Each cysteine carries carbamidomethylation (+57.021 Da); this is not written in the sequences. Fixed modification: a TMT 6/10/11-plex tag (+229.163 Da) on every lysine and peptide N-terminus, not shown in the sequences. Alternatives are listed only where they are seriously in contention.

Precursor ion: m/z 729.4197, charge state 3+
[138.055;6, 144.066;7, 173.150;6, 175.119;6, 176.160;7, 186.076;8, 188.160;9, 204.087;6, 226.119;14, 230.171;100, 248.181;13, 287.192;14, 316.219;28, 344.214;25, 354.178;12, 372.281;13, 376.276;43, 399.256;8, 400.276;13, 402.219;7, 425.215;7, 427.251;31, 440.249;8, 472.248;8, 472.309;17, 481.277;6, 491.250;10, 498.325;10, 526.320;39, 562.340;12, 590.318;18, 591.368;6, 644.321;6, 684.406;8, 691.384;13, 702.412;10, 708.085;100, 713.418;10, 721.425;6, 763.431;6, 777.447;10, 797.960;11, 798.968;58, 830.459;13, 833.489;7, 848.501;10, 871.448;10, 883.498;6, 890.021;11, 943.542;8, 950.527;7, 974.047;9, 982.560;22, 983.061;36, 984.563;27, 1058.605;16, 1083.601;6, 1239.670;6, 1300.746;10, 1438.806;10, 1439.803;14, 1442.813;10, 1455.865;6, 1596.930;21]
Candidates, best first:
- NM(+15.99)VPQQALVIREGEK: fairly confident, 90%
Mods: oxidation on M2
Calculated monoisotopic mass: 2185.2295 Da
Intensity explained: 54%
Backbone bonds with an ion: 6 of 14
Identified fragments:
230.17 cleaved tag
316.22 a1
344.21 b1
354.18 int PQQ
376.28 y1
425.22 int PQQA
427.25 b2-CH4SO
491.25 b2
526.32 b3-CH4SO
562.34 y3
590.32 b3
691.38 y4
708.09 parent-CH4SO(3+)
798.97 y12(2+)
830.46 y5-NH3
848.50 y13(2+)
943.54 y6-NH3
950.53 b7-CH4SO
1596.93 y12

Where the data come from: The material is from Mus musculus. Recorded for this sample: material: spinal cord, Triton X-100 insoluble fraction; extract: 0.5% Triton X-100 insoluble fraction. Digestion protease: trypsin. What were the spectra measured on? Orbitrap Fusion Lumos.